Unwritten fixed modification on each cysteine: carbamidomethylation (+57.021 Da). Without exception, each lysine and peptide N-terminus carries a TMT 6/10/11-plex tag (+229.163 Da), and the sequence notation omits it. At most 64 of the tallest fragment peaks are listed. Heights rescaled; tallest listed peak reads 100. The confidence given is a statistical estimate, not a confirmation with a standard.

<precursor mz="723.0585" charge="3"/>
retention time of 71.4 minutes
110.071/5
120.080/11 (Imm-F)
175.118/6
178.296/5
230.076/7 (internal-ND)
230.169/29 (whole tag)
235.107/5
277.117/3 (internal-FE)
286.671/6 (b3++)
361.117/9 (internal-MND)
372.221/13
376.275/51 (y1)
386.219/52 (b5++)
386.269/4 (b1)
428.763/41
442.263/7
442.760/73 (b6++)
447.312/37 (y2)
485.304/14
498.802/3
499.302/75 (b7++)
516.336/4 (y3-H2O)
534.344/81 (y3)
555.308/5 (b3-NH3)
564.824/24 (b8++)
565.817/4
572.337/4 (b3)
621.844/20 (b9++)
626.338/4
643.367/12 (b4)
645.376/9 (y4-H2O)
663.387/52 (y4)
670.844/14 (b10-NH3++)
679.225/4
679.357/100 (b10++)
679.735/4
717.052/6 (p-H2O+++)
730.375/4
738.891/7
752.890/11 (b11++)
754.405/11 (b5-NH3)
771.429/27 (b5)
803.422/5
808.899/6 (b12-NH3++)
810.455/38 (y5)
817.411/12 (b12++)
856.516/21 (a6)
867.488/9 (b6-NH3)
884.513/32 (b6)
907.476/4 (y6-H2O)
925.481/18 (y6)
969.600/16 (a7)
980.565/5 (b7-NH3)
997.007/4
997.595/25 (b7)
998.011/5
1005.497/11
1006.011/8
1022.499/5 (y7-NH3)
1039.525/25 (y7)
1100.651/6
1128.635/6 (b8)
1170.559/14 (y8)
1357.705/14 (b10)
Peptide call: RGEAQLLMNDFESAK, probability 99%
Mods: only the fixed ones
Molecular formula: C88[13C]8H157N23[15N]2O29S
Error: +1.3 ppm
Explained intensity: 86%
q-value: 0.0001
Order not fixed by the main ion series: G2-E3

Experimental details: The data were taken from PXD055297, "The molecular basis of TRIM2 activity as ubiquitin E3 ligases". The study's record names Homo sapiens and Mus musculus. Recorded for this sample: method: TMT isobaric labelling, high pH reversed-phase fractionation, nanoLC-MS/MS DDA; fraction: fraction 11. Enzymatic digestion was performed using trypsin. The experiment used HCD for fragmentation.